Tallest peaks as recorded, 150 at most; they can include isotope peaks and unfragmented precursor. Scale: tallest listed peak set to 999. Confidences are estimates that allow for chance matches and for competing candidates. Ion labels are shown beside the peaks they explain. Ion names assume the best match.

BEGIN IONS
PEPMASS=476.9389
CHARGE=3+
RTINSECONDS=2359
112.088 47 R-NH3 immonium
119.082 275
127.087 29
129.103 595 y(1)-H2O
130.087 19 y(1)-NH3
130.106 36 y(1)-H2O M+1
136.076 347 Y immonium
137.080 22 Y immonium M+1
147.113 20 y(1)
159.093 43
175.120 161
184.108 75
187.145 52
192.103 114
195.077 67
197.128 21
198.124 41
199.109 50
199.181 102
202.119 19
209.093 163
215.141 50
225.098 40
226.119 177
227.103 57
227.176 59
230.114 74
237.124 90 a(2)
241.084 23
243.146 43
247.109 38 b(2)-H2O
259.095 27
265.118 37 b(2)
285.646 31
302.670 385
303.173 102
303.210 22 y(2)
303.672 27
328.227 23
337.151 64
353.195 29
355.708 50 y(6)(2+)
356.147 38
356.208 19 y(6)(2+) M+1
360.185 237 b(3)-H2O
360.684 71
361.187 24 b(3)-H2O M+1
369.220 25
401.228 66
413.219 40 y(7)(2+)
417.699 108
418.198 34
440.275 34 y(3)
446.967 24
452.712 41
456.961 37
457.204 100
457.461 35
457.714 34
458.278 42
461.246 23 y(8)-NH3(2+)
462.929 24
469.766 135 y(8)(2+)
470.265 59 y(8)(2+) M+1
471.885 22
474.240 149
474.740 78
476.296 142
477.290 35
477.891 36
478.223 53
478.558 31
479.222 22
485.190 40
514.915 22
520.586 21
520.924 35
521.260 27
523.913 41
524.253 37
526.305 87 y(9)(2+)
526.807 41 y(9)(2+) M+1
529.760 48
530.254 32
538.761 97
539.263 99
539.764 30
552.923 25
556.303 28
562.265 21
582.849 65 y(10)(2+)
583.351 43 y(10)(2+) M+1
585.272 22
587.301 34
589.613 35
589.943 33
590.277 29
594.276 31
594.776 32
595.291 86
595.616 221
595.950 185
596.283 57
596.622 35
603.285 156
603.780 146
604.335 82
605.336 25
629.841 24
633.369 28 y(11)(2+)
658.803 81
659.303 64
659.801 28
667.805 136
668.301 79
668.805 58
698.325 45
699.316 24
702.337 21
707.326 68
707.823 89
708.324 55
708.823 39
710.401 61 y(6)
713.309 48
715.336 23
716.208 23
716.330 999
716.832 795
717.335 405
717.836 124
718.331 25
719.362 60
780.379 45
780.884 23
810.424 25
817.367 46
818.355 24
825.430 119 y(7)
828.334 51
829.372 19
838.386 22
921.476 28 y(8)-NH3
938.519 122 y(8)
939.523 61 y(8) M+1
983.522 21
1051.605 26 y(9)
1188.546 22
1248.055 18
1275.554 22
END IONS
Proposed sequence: YTLILDNGVHRK, high, 99%
Modifications: none; Calculated mass: 1427.7885 Da; Precursor error: +4.5 ppm; Intensity explained: 22%; Cleavages seen: 9 of 11; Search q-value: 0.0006; Source protein: Titin (TTN, A0ABM5EUM0); Location: 29707-29718

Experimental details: Species in the dataset: Anolis carolinensis and Pogona vitticeps. Recorded for this sample: material: back skin. The digest was prepared with trypsin. The fragmentation method was HCD, and the measurements were made on Orbitrap Exploris 480.